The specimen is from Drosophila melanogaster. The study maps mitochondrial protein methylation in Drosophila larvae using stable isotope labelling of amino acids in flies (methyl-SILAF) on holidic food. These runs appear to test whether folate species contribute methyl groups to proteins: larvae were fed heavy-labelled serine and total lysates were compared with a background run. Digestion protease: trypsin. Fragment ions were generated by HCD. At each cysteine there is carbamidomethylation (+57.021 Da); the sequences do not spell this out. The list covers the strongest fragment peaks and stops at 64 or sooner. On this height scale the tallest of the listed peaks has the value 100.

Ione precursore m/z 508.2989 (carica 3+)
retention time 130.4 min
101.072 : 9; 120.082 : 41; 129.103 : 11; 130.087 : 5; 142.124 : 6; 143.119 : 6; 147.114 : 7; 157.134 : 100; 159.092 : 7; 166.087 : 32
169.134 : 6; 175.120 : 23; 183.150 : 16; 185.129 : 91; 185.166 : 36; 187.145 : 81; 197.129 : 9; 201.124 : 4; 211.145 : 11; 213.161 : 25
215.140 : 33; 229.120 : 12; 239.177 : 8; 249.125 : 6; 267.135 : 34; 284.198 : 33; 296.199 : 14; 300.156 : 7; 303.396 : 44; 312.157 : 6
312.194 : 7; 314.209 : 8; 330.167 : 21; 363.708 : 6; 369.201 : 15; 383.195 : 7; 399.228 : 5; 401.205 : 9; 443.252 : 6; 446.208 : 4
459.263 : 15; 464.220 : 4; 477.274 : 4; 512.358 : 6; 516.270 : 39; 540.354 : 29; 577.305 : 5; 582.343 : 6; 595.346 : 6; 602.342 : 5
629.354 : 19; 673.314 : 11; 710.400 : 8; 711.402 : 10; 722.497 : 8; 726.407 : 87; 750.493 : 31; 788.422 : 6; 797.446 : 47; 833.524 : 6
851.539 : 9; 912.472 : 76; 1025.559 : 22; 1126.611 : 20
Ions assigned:
* 175.120 = y(1) +R
* 369.201 = y(3) +GH
* 516.270 = y(4) +F
* 629.354 = y(5) +I
* 726.407 = y(6) +P
* 363.708 = y(6)++
* 797.446 = y(7) +A
* 399.228 = y(7)++
* 912.472 = y(8) +D
* 1025.559 = y(9) +I
* 1126.611 = y(10) +T
* 185.129 = b(2) +AL
* 284.198 = b(3) +V
* 157.134 = a(2)
* 183.150 = internal PI-CO
* 185.166 = internal LV-CO
* 187.145 = internal LT-CO
* 197.129 = internal LT-H2O
* 201.124 = internal ID-CO
* 211.145 = internal PI
* 213.161 = internal LV
* 215.140 = internal LT
* 229.120 = internal ID
* 296.199 = internal VLT-H2O
* 300.156 = internal IDA
* 312.157 = internal TID-H2O
* 314.209 = internal VLT
* 330.167 = internal TID
* 401.205 = internal TIDA
* 443.252 = internal LTID
* 120.082 = imm(F)
Peptide: ALVLTIDAPIFGHR
Certainty: almost certain, 99%
Modified residues: none
Mass error: +5.3 ppm
Intensity explained: 71%
Order not fixed by the main ion series: A1-L2, G12-H13